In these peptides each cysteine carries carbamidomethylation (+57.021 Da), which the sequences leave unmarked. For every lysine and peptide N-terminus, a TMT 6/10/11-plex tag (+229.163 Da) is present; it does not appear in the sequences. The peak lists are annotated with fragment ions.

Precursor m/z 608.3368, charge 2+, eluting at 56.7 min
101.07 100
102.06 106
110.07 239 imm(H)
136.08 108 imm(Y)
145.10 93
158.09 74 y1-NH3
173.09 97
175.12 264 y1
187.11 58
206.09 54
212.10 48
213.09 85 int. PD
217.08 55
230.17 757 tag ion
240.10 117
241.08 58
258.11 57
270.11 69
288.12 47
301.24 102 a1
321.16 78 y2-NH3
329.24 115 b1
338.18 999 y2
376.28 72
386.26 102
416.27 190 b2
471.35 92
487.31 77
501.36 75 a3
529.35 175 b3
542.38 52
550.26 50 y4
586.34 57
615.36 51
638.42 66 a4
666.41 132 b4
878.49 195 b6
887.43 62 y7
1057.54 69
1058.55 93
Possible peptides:
#1 VSIHPDYR 99%
Modified residues: only the fixed ones; Theoretical neutral mass: 1214.6611 Da; Share of listed intensity explained: 70%; Bond coverage: 6 of 7; Observed mass: 1214.659 Da

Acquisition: The sample was taken from Canis lupus familiaris. Experimental condition: material: cerebrospinal fluid. Digestion: trypsin. The peptides were measured on Q Exactive Plus.